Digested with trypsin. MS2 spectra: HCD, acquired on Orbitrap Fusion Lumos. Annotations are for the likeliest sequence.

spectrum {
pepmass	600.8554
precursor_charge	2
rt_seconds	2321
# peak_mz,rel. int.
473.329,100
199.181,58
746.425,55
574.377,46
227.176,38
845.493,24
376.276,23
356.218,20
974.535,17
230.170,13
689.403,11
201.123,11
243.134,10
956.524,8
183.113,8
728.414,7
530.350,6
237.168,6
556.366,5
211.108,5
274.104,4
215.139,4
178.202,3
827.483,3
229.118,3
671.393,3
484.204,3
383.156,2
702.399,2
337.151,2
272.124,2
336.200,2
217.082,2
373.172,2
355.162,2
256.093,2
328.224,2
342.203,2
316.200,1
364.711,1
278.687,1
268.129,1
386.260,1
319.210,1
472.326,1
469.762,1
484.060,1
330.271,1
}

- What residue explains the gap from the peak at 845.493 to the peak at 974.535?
  A residue mass of 129.043, that of glutamate (E), matches the observed gap of 129.042.

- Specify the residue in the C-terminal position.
  It is lysine (K).

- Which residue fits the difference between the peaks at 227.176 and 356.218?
  The gap comes to 129.042. The residue that fits is glutamate (E), residue mass 129.043.

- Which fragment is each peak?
  376.276 y1 +K(+229.16); 473.329 y2 +P; 574.377 y3 +T; 689.403 y4 +D; 746.425 y5 +G; 845.493 y6 +V; 974.535 y7 +E; 227.176 b2 +II; 356.218 b3 +E; 556.366 y3-H2O; 671.393 y4-H2O; 336.200 y4-H2O^2; 728.414 y5-H2O; 364.711 y5-H2O^2; 827.483 y6-H2O; 956.524 y7-H2O; 199.181 a2; 328.224 a3; 201.123 int EV-CO; 211.108 int EV-H2O; 215.139 int IE-CO; 217.082 int DT; 229.118 int EV; 243.134 int IE; 256.093 int GDT-H2O; 272.124 int VGD; 274.104 int GDT; 342.203 int IEV; 373.172 int VGDT; 230.170 intact tag

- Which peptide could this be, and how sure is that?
  1. IIEVGDTPK(+229.16) - 0.99

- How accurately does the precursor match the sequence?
  Using the theoretical m/z of 600.8555, one obtains an error of -0.2 ppm.